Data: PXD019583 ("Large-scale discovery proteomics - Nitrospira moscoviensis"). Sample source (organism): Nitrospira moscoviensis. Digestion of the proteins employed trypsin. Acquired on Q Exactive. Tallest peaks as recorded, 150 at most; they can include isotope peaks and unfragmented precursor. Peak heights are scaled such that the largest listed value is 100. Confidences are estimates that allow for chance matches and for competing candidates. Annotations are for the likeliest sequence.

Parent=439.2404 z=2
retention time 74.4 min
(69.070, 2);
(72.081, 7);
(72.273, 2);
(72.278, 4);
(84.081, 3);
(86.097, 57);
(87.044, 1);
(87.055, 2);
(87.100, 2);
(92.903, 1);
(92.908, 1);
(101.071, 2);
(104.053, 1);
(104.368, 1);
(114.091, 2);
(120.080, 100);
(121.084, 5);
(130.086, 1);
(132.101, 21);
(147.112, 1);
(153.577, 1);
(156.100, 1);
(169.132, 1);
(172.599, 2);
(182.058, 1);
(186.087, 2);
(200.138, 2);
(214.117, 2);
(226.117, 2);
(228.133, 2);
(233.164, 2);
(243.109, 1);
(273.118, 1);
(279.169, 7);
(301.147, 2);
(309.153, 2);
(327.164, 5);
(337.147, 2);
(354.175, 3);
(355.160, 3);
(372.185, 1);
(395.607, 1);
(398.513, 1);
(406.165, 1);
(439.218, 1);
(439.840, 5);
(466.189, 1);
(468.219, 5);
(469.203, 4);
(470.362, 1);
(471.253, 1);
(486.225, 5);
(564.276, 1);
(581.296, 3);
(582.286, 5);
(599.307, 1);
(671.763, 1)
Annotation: 132.101 (y1), 279.169 (y2), 186.087 (b2), 273.118 (b3), 372.185 (b4), 486.225 (b5), 599.307 (b6), 114.091 (y1-H2O), 354.175 (b4-H2O), 355.160 (b4-NH3), 468.219 (b5-H2O), 469.203 (b5-NH3), 581.296 (b6-H2O), 582.286 (b6-NH3), 101.071 (a1), 200.138 (NL-CO internal), 214.117 (VN internal), 228.133 (NL internal), 301.147 (SVN internal), 72.081 (V immonium), 86.097 (L/I immonium), 87.055 (N immonium), 120.080 (F immonium), 87.100 (L/I immonium iso1), 121.084 (F immonium iso1)
Candidate sequences:
1) QGSVNLFI	99%
Mods: none | Formula: C40H64N10O12 | Calculated monoisotopic mass: 876.4705 Da | Share of listed intensity explained: 83% | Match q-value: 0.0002 | From protein: Peroxiredoxin family protein (NITMOv2_4518, A0A0K2GJU5) | Location: 169-176 | Observed mass: 876.466 Da